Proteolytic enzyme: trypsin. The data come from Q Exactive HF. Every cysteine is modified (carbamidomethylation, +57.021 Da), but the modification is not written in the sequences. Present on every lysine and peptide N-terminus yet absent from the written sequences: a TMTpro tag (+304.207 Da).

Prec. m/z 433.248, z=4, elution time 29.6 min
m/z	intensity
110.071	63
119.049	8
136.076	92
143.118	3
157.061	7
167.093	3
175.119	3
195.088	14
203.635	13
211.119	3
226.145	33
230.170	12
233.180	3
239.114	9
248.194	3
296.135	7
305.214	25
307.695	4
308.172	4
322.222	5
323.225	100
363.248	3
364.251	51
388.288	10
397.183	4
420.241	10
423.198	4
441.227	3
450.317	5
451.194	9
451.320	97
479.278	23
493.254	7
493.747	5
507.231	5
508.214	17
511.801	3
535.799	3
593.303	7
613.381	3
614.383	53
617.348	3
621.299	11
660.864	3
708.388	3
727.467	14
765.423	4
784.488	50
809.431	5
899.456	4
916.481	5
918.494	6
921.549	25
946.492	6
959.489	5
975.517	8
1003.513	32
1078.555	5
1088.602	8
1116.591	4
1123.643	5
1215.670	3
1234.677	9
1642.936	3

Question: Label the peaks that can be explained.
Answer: 110.071 immonium H; 136.076 immonium Y; 167.093 int. HG-CO; 195.088 int. HG; 211.119 int. TH-CO; 239.114 int. TH; 296.135 int. THG; 305.214 tag ion; 307.695 y(2)++; 308.172 int. HGL; 364.251 a(1); 397.183 int. TTHG; 451.320 y(1); 479.278 b(2); 493.254 b(7)-H2O++; 493.747 b(7)-NH3++; 511.801 y(6)++; 614.383 y(2); 617.348 y(8)-H2O++; 660.864 y(9)-H2O++; 708.388 b(4); 727.467 y(3); 784.488 y(4); 809.431 b(5); 918.494 a(6); 921.549 y(5); 946.492 b(6); 975.517 a(7); 1003.513 b(7); 1088.602 a(8); 1116.591 b(8); 1123.643 y(7); 1234.677 y(8)-NH3

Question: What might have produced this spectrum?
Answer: SSQTTHGLYK, probability 99%

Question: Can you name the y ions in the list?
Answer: y1, y2, y3, y4, y5, y6 and y7.